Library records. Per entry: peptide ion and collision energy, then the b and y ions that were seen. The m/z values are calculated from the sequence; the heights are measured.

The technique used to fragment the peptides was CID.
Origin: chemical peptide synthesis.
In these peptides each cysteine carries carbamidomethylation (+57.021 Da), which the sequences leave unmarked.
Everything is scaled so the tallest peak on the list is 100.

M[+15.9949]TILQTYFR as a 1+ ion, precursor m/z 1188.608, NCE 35
475.258 21 b4
485.251 5 y3
586.298 34 y4
603.317 18 b5
704.365 18 b6
714.357 18 y5
827.441 40 y6
940.525 34 y7
1014.496 13 b8
1041.573 100 y8

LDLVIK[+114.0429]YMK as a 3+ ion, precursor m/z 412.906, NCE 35
147.113 7 y1
229.118 27 b2
278.153 13 y2
342.202 46 b3
398.723 63 y5 2+
441.271 54 b4
448.257 21 y6 2+
480.282 1 b7 2+
504.799 100 y7 2+
545.802 2 b8 2+
554.355 12 b5
562.313 60 y8 2+
683.354 18 y4
796.439 13 y5
895.507 2 y6
959.556 1 b7

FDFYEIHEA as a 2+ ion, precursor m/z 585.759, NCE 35
219.098 1 y2
235.124 12 y4 2+
263.103 39 b2
356.156 37 y3
381.177 5 y6 2+
410.171 29 b3
454.711 25 y7 2+
469.241 39 y4
476.714 6 b7 2+
512.225 6 y8 2+
541.235 24 b8 2+
573.234 11 b4
598.283 50 y5
702.277 15 b5
761.346 80 y6
815.361 19 b6
908.415 100 y7
952.420 9 b7
1023.442 12 y8

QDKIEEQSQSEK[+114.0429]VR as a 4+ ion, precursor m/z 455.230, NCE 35
175.119 19 y1
215.794 10 y4 3+
243.140 4 b4 2+
244.093 2 b2
258.666 22 y3 2+
274.187 52 y2
307.661 1 b5 2+
316.502 2 y7 3+
323.188 7 y4 2+
359.188 8 y8 3+
366.704 45 y5 2+
372.188 13 b3
402.202 7 y9 3+
430.733 11 y6 2+
445.216 2 y10 3+
474.249 76 y7 2+
479.727 48 b8 2+
482.911 4 y11 3+
485.272 3 b4
516.325 100 y3
525.609 22 y12 3+
538.278 29 y8 2+
543.757 16 b9 2+
548.601 2 b13 3+
563.952 20 y13 3+
587.273 9 b10 2+
602.799 25 y9 2+
614.314 2 b5
645.368 29 y4
651.794 14 b11 2+
667.321 4 y10 2+
723.863 1 y11 2+
732.400 59 y5
743.357 7 b6
772.863 4 b12 2+
860.458 3 y6
947.490 2 y7

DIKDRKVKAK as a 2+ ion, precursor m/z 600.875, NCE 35
346.245 6 y3
422.772 6 y7 2+
428.256 10 b7 2+
445.313 4 y4
472.240 29 b4
486.819 22 y8 2+
492.303 51 b8 2+
527.822 92 b9 2+
543.361 100 y9 2+
573.408 16 y5
729.509 37 y6
756.436 8 b6
844.536 8 y7
855.505 27 b7
972.631 2 y8
983.600 8 b8
1054.637 14 b9
1085.715 2 y9

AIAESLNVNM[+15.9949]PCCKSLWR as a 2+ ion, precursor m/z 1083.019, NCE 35
561.314 27 y4
689.409 7 y5
790.860 13 y12 2+
798.436 20 b8
847.402 7 y13 2+
849.440 7 y6
890.918 27 y14 2+
912.479 7 b9
955.440 13 y15 2+
990.958 20 y16 2+
1059.514 20 b10
1106.523 100 y8
1253.559 13 y9
1367.602 33 y10
1466.670 13 y11
1580.713 13 y12

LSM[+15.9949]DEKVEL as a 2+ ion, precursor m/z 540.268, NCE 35
201.123 8 b2
261.145 8 y2
348.159 3 b3
360.213 5 y3
366.692 2 y6 2+
410.199 4 b7 2+
440.210 39 y7 2+
463.186 11 b4
474.721 100 b8 2+
483.726 31 y8 2+
488.308 10 y4
592.228 9 b5
617.350 9 y5
720.323 10 b6
732.377 21 y6
819.392 43 b7
879.413 23 y7
948.434 43 b8
966.445 11 y8

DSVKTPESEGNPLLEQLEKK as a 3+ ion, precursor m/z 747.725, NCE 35
275.208 4 y2
302.135 1 b3
404.250 1 y3
430.230 4 b4
444.263 1 y7 2+
500.806 1 y8 2+
517.334 2 y4
531.277 12 b5
549.332 13 y9 2+
572.759 1 b11 2+
606.353 3 y10 2+
621.286 3 b12 2+
628.330 3 b6
634.864 5 y11 2+
645.393 5 y5
677.828 2 b13 2+
699.385 2 y12 2+
734.370 1 b14 2+
757.373 3 b7
774.436 11 y6
798.891 2 b15 2+
807.423 3 y14 2+
844.405 3 b8
855.949 100 y15 2+
862.921 1 b16 2+
887.520 14 y7
906.473 68 y16 2+
919.463 2 b17 2+
970.520 20 y17 2+
973.447 3 b9
983.984 3 b18 2+
1000.604 5 y8
1020.055 2 y18 2+
1030.469 3 b10
1048.031 2 b19 2+
1097.656 17 y9
1144.512 10 b11
1211.699 1 y10
1268.721 2 y11

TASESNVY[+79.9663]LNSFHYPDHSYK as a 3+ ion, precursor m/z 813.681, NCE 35
389.167 2 b4
523.738 2 y8 2+
534.267 6 y4
590.242 1 b6
597.272 1 y9 2+
640.788 3 y10 2+
649.294 2 y5
689.310 5 b7
697.810 3 y11 2+
746.347 5 y6
754.352 4 y12 2+
765.817 3 b13 2+
847.348 2 b14 2+
875.867 44 y13 2+
909.410 3 y7
925.401 19 y14 2+
932.340 1 b8
953.388 4 b16 2+
982.422 28 y15 2+
1021.918 2 b17 2+
1025.938 55 y16 2+
1046.469 2 y8
1090.460 20 y17 2+
1133.976 100 y18 2+
1146.965 1 b19 2+
1169.494 1 y19 2+

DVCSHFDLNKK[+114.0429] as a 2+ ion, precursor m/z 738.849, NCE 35
215.103 4 b2
261.156 21 y1
373.650 1 b6 2+
375.133 4 b3
389.251 12 y2
431.163 2 b7 2+
462.165 3 b4
487.705 3 b8 2+
503.294 19 y3
508.270 10 y7 2+
551.786 3 y8 2+
599.224 22 b5
608.774 8 b10 2+
616.378 30 y4
631.801 50 y9 2+
681.335 100 y10 2+
731.405 25 y5
746.293 4 b6
861.320 36 b7
878.473 43 y6
974.404 22 b8
1015.532 21 y7
1088.447 18 b9
1102.564 16 y8
1216.542 33 b10
1262.595 2 y9

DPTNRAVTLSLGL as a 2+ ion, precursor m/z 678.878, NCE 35
302.207 10 y3
314.135 1 b3
389.239 38 y4
428.178 1 b4
484.762 11 b9 2+
502.324 16 y5
522.314 2 y10 2+
528.278 12 b10 2+
572.838 4 y11 2+
584.279 8 b5
584.820 73 b11 2+
603.371 71 y6
613.330 55 b12 2+
621.364 21 y12 2+
655.316 20 b6
702.440 5 y7
754.384 86 b7
773.477 2 y8
855.432 20 b8
929.578 22 y9
968.516 100 b9
1043.621 8 y10
1055.548 30 b10
1168.632 6 b11
1225.654 2 b12
1241.721 2 y12

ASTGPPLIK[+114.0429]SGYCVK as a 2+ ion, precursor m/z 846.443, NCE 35
406.212 8 y3
478.237 4 y7 2+
490.282 1 b9 2+
562.309 1 b11 2+
569.275 4 y4
624.335 3 b7
626.297 14 y5
639.847 4 y10 2+
688.374 100 y11 2+
713.329 42 y6
716.884 57 y12 2+
737.419 8 b8
767.408 45 y13 2+
773.390 3 b14 2+
810.924 6 y14 2+
955.467 53 y7
979.557 17 b9
1066.589 5 b10
1068.551 29 y8
1123.611 2 b11
1181.635 4 y9
1278.688 21 y10
1286.674 5 b12
1375.740 12 y11
1432.762 4 y12
1446.705 2 b13
1545.773 4 b14

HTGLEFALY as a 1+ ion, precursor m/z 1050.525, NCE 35
409.219 2 b4
538.262 8 b5
685.330 11 b6
756.367 35 b7
812.419 2 y7
869.452 100 b8
913.467 3 y8